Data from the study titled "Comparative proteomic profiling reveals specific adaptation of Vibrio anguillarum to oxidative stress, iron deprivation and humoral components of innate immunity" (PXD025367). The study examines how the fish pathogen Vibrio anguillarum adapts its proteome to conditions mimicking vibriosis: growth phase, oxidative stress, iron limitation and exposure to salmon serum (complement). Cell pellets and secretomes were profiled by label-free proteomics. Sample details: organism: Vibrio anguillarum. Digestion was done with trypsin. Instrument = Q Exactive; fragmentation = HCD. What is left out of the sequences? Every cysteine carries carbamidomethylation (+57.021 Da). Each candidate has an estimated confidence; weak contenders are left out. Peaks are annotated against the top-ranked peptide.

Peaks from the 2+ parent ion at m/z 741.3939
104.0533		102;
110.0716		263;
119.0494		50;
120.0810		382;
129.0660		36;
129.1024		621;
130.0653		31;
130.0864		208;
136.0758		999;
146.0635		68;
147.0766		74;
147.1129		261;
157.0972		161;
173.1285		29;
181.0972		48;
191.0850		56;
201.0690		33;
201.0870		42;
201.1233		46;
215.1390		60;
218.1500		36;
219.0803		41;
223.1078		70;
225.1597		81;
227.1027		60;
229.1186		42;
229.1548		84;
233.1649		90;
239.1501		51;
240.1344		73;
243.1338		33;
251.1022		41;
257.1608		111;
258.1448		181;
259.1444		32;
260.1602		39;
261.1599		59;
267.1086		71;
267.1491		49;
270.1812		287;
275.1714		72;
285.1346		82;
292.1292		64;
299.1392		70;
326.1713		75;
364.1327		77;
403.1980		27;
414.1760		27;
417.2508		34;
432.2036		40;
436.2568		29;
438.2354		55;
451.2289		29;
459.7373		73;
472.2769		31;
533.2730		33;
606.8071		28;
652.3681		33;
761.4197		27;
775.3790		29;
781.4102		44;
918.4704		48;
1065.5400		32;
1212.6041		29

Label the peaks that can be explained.
imm(H) (110.0716) | imm(F) (120.0810) | a2 (129.1024) | y1-NH3 (130.0864) | imm(Y) (136.0758) | y1 (147.1129) | b2 (157.0972) | internal TL (215.1390) | internal IF-CO (233.1649) | y2-H2O (257.1608) | y2-NH3 (258.1448) | internal IF (261.1599) | internal HE (267.1086) | b3 (270.1812) | y2 (275.1714) | internal FH (285.1346) | internal YQ (292.1292) | internal FHE (414.1760) | b4 (417.2508) | internal FFH (432.2036) | y3 (438.2354) | y7-NH3^2+ (451.2289) | y7^2+ (459.7373) | y8^2+ (533.2730) | y9^2+ (606.8071) | y5 (652.3681) | y6 (781.4102) | y7 (918.4704) | y8 (1065.5400) | y9 (1212.6041)

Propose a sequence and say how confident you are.
GVIFFHETLYQK - 0.99